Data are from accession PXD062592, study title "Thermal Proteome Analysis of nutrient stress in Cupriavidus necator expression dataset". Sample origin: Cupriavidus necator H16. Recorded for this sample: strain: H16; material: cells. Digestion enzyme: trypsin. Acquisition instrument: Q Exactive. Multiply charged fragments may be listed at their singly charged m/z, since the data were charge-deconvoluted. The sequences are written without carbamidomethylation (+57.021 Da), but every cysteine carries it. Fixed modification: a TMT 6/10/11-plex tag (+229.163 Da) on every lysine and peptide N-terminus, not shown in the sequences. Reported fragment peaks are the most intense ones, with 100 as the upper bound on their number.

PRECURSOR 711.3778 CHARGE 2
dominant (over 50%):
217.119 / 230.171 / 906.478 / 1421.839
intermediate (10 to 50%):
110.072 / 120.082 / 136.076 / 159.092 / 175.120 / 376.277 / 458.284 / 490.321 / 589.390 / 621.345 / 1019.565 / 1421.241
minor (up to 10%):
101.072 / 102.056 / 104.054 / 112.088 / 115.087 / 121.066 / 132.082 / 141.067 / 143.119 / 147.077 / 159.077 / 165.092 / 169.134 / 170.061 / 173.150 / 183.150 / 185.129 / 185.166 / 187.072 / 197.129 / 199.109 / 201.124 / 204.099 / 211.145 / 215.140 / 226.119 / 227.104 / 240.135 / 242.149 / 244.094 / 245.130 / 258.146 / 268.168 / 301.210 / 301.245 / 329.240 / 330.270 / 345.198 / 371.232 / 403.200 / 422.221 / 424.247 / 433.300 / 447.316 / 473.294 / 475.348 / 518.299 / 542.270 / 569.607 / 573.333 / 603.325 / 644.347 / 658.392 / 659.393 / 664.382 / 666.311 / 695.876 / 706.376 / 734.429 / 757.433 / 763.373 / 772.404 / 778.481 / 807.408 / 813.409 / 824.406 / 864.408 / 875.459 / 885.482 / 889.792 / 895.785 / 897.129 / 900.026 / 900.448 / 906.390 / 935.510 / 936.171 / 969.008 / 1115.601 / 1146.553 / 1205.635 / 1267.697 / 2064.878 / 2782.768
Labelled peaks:
217.119  y2
403.200  y3
345.198  b1
458.284  b2
621.345  b3
734.429  b4
906.478  b6
1019.565  b7
1205.635  b8
102.056  y1-18
199.109  y2-18
136.076  Imm-Y
159.092  Imm-W
230.171  intact tag
Putative IDs:
  DIYLGDIWPT: 99%
Modifications: only the fixed ones | Theoretical neutral mass: 1420.7441 Da | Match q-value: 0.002 | Source protein: Aconitate hydratase (acnA, Q0K8F1) | Location: 582-591 | Protein's organism: Cupriavidus necator | Precursor neutral mass: 1420.741 Da | Residues whose order the peaks leave open: G5-D6, P9-T10